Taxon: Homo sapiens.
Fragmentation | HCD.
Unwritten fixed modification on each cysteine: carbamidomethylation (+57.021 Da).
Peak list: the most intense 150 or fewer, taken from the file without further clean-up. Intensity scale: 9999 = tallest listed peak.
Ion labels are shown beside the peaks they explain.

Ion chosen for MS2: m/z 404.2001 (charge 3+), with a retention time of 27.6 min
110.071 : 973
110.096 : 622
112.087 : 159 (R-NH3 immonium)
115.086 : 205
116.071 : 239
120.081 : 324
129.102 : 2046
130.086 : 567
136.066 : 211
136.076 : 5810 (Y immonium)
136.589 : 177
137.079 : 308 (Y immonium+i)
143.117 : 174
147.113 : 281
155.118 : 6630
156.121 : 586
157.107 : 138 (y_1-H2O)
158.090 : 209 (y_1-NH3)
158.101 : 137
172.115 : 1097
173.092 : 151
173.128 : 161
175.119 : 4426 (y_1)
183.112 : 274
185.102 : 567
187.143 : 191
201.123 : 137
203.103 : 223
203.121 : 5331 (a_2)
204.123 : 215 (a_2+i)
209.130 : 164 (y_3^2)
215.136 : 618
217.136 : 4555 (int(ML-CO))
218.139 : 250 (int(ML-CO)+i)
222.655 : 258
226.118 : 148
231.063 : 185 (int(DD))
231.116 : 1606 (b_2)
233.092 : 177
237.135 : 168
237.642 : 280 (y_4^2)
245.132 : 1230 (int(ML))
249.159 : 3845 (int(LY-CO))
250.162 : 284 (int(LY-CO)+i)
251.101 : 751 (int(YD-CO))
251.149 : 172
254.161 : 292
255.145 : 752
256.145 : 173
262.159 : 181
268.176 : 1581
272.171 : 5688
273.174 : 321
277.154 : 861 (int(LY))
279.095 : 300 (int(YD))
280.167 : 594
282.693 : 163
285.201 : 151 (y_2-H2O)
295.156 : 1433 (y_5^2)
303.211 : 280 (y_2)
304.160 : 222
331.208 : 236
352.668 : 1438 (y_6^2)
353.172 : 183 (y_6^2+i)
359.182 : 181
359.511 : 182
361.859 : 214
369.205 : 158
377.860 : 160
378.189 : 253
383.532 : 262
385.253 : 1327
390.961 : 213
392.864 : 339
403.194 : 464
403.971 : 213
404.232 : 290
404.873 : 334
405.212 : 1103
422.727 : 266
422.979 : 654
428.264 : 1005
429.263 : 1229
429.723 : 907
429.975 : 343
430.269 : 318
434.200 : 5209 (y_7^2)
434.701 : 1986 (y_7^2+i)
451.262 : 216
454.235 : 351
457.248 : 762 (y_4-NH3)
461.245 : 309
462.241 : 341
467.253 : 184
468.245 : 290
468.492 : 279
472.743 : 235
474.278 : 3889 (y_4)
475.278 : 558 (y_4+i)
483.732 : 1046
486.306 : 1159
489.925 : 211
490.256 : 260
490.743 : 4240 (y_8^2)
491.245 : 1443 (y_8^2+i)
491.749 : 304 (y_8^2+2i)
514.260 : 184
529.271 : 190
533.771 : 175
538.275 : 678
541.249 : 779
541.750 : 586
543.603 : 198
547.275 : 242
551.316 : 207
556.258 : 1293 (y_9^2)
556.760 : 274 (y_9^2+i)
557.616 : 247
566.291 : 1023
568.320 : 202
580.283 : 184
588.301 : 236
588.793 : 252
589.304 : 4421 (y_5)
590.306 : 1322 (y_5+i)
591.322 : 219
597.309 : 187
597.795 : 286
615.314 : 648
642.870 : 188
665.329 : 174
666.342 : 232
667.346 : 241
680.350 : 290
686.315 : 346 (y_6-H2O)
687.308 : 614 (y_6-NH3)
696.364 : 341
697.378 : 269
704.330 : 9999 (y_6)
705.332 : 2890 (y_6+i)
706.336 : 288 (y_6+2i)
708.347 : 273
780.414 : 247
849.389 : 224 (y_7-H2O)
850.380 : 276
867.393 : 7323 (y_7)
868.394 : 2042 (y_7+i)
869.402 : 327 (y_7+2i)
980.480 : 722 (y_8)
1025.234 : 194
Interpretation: VMLYDDGNKR
Confidence: 0.99
Elemental formula: C51H83N15O17S; Mass error: -2.3 ppm; Share of listed intensity explained: 62%; Residues the ladder does not order: none